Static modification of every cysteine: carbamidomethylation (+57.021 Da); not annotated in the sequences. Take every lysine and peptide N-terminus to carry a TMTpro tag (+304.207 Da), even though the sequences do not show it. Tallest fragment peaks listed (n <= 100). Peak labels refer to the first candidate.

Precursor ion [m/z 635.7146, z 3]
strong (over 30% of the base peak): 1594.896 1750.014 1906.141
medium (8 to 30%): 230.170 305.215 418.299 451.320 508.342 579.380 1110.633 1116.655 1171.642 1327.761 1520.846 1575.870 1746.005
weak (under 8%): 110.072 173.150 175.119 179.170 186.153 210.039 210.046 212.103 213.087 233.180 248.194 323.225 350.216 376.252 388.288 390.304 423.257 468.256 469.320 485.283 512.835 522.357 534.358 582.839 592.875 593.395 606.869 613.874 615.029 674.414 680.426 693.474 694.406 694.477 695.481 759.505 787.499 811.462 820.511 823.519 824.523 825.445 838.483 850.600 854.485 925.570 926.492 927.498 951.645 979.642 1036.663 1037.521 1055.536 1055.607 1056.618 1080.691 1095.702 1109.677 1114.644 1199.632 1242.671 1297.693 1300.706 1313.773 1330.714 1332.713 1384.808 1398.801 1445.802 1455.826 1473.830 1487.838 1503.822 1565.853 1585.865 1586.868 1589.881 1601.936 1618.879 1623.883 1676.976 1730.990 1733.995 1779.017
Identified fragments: y3 at 579.380; whole tag at 305.215; y1 at 451.320; b1 at 418.299; y2 at 508.342; y4 at 694.406; b4 at 1080.691; a1 at 390.304; b3 at 979.642; y5 at 825.445; y7 at 1055.536; b2 at 850.600; y8 at 1487.838; a3 at 951.645; y6 at 926.492; y7-H2O at 1037.521
ID: LKETMDAGK, 0.90
Mods: only the fixed ones; Formula: C65[13C]21H148N14[15N]6O24S; Error: -0.2 ppm; Matched intensity: 17%; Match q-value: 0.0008; Taxon: Python bivittatus; Neutral mass: 1904.122 Da; Order not fixed by the main ion series: none

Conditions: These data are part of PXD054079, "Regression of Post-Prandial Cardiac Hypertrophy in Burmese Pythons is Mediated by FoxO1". The sample under study is from Python bivittatus. Sample details: material: heart ventricle tissue; mixed: pooled feeding timepoints (TMT multiplex). The sample was digested using trypsin. The instrument used was Q Exactive HF-X. Fragments with a clear isotope pattern were recalculated as singly charged ions.